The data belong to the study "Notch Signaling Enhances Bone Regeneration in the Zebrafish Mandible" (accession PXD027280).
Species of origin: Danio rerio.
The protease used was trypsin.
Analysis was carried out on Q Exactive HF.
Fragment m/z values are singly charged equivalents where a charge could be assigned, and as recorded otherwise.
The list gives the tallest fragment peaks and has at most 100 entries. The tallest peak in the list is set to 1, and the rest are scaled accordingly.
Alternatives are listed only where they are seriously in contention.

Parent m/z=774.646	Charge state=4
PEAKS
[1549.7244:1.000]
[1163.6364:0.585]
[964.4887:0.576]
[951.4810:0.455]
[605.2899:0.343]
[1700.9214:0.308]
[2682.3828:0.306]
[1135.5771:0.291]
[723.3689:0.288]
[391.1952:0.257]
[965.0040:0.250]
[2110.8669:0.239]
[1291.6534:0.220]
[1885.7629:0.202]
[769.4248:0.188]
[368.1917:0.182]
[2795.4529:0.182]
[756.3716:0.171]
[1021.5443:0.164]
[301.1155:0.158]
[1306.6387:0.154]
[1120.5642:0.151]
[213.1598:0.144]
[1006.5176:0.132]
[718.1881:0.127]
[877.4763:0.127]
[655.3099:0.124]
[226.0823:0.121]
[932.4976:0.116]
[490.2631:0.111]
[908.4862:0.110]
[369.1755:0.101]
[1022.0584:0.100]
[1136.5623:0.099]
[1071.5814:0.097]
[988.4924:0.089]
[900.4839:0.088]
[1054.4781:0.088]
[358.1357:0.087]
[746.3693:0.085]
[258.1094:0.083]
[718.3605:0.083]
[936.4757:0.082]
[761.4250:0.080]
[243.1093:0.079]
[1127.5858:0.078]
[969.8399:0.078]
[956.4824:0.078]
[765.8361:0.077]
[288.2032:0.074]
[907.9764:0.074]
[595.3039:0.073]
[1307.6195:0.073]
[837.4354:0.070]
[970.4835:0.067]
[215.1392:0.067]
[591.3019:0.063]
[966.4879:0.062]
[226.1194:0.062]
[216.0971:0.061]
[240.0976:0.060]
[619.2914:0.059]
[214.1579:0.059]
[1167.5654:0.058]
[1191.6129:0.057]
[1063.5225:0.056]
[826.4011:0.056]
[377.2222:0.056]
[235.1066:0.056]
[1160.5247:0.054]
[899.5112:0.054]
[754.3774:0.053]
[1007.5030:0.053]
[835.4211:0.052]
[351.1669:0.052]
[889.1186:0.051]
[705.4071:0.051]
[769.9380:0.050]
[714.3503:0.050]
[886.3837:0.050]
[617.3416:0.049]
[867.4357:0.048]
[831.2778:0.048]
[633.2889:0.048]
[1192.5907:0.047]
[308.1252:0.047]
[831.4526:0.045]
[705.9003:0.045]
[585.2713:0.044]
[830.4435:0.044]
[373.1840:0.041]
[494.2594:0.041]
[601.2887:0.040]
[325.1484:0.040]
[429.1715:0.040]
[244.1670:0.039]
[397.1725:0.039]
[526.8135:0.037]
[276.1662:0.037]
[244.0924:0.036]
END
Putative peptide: GDQLTSSHEVLNNYQQRPQALVGHYIK - good
Molecular formula: C135H211N41O43
Calculated mass: 3094.5584 Da
Intensity explained: 20%
Cleavages seen: 10 of 26
Source protein: Uridine phosphorylase (upp1, A0A8M6YTG2)
Measured neutral mass: 3094.555 Da
Residues whose order the peaks leave open: G1-Q3, T5-V10, Q16-A20, L21-V22, G23-K27
Peak labels: {"y14": 1700.9214, "y23": 2682.3828, "y16^2": 965.0040, "y13^2": 769.4248, "y24": 2795.4529, "b20^3": 756.3716, "y17^2": 1021.5443, "b3": 301.1155, "y24^3": 932.4976, "y15^2 M+1": 908.4862, "b10": 1054.4781, "y16-NH3^2": 956.4824, "y15^2": 907.9764, "b11": 1167.5654, "y12^2": 705.4071, "y5": 617.3416, "b4-NH3": 397.1725}